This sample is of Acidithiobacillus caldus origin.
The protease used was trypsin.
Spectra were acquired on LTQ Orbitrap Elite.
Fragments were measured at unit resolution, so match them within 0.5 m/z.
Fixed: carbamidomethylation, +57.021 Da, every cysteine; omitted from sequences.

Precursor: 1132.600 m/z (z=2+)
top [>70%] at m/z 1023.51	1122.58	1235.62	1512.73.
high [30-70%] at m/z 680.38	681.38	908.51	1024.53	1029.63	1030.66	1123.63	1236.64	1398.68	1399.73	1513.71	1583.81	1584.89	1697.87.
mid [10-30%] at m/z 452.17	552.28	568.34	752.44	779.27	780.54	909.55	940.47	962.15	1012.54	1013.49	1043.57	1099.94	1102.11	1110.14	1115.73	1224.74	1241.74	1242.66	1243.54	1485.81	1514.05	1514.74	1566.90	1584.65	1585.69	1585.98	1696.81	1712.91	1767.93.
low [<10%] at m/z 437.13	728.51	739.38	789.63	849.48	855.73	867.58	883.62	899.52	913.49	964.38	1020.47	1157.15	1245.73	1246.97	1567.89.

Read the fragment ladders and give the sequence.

The precursor at m/z 1132.600, charge 2+, has a neutral mass of 2263.185 Da.

Here is the y series, read from the C-terminus and starting from water plus a proton (19.018):
y ion 437.13: +418.11 = a gap, not read here
y ion 552.28: +115.15 = D
y ion 680.38: +128.10 = K/Q
y ion 908.51: +228.13 = tentatively D + L/I, or E + V, or M + P, or N + N, order unknown
y ion 1023.51: +115.00 = D
y ion 1122.58: +99.07 = V
y ion 1235.62: +113.04 = L/I
y ion 1398.68: +163.06 = Y
y ion 1512.73: +114.05 = N
y ion 1583.81: +71.08 = A
y ion 1696.81: +113.00 = L/I
y ion 1767.93: +71.12 = A
What remains between the final y ion and the whole peptide (MH+)? 496.26 = a gap, not read here

b series, read from the N-terminus, beginning at a proton (1.007):
b ion 568.34: +567.33 = a gap, not read here
b ion 752.44: +184.10 = tentatively A + L/I, or P + S, order unknown
b ion 1029.63: +277.19 = tentatively N + Y, order unknown
b ion 1241.74: +212.11 = tentatively D + P, or L/I + V, order unknown
b ion 1485.81: +244.07 = tentatively D + E, or F + P, or L/I + M, or M(+15.99) + P, order unknown
b ion 1712.91: +227.10 = tentatively A + R, or K/Q + V, or L/I + N, order unknown

From b 1485.81, y 908.51 and the neutral mass: 129.12 = E
From b 1485.81, y 680.38 and the neutral mass: 99.01 = V

What the steps support is <496.26>ALANYLVDEV(K/Q)D<418.11>; they leave the rest open. Any L could be I.

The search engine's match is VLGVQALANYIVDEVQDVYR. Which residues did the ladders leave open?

VLGVQ weighs 496.301, for the gap of 496.26.
VYR weighs 418.233, for the gap of 418.11.
Its calculated mass is 2263.185 Da, and the precursor gives 2263.185.

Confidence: firm
Fragment annotation:
437.13	y3
552.28	y4
568.34	b6
680.38	y5
752.44	b8
849.48	b9-NH3
908.51	y7
909.55	y7 M+1
1012.54	b10-NH3
1013.49	b10-NH3 M+1
1023.51	y8
1024.53	y8 M+1
1029.63	b10
1030.66	b10 M+1
1122.58	y9
1224.74	b12-NH3
1235.62	y10
1236.64	y10 M+1
1241.74	b12
1242.66	b12 M+1
1398.68	y11
1399.73	y11 M+1
1485.81	b14
1512.73	y12
1513.71	y12 M+1
1566.90	b15-H2O
1583.81	y13
1584.65	y13 M+1
1696.81	y14
1712.91	b16
1767.93	y15